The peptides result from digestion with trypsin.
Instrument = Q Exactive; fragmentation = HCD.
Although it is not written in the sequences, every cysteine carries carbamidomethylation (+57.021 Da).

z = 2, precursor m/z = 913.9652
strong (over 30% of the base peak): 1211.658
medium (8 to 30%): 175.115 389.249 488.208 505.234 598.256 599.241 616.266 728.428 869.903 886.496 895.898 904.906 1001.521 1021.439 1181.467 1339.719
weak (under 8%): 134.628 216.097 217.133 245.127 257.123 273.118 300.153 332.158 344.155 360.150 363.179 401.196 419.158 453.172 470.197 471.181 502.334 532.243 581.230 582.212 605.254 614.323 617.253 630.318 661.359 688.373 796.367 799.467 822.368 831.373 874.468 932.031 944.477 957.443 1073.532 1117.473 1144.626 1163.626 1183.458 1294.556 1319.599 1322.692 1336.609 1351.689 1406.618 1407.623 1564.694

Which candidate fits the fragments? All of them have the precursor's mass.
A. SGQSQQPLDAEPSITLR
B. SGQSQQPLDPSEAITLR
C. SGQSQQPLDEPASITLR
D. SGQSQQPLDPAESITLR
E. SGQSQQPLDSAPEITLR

Answer: E
Ion types: b and y; matched: 11 for A, 11 for B, 11 for C, 11 for D and 13 for E.

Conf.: firm, 99%
Peak assignments: {"175.115": "y1", "216.097": "internal-QS", "245.127": "a3", "257.123": "internal-QQ", "273.118": "b3", "332.158": "a4", "344.155": "internal-QSQ", "360.150": "b4", "389.249": "y3", "470.197": "b5-18", "471.181": "b5-17", "488.208": "b5", "502.334": "y4", "598.256": "b6-18", "599.241": "b6-17", "616.266": "b6", "661.359": "y12-18^2+", "728.428": "y6", "799.467": "y7", "886.496": "y8", "1001.521": "y9", "1211.658": "y11", "1322.692": "y12-17", "1339.719": "y12"}